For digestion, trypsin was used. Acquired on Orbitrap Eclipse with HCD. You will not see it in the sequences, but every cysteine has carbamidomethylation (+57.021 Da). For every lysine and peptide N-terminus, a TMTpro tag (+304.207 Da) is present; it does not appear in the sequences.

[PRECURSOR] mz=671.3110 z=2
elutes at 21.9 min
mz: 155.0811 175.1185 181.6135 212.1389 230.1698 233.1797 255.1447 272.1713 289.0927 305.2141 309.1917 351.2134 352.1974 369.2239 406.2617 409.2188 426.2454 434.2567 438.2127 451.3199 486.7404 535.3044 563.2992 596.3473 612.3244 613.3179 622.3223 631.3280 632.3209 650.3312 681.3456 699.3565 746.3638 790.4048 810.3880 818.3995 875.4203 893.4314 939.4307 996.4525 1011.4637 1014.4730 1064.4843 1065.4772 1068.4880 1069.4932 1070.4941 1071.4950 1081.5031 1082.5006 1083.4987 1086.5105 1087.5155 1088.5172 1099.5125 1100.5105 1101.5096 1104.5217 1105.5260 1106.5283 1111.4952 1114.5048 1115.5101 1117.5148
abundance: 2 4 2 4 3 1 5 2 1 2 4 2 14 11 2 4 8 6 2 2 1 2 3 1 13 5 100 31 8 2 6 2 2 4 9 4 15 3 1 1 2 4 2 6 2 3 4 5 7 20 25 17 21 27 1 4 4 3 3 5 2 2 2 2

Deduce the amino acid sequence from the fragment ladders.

The precursor has m/z 671.3110 and charge 2+, which gives a neutral mass of 1340.607 Da.

y ladder (C-terminus first), start = water + proton (19.018):
y1 175.1185: +156.1007 = R
y2 272.1713: +97.0528 = P
y3 369.2239: +97.0526 = P
y4 426.2454: +57.0215 = G
y5 612.3244: +186.0790 = W
What is left from the last y ion to MH+: 729.29 = an unassigned stretch

The b ions, taken from the N-terminus, build up from a proton (1.007):
b1 434.2567: +433.2494 = E with the terminal +304.21
b2 563.2992: +129.0425 = E

Joining the ladders at b 563.2992 and y 612.3244: 167.00 = S(+79.97)

The spectrum matches EES[Phospho]WGPPR, whose calculated mass is 1340.609 Da.

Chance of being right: 99%
Assigned peaks:
y1	175.1185
y2	272.1713
y3	369.2239
y4	426.2454
y5	612.3244
b1	434.2567
b2	563.2992
y2-NH3	255.1447
y3-H2O	351.2134
y3-NH3	352.1974
y4-NH3	409.2188
y6-H3PO4	681.3456
y7-H3PO4	810.3880
b3-H3PO4	632.3209
b4-H3PO4	818.3995
b5-H3PO4	875.4203
a1	406.2617
a2	535.3044
prec-H3PO4^2	622.3223
internal GP	155.0811
internal WGPP	438.2127
whole tag	305.2141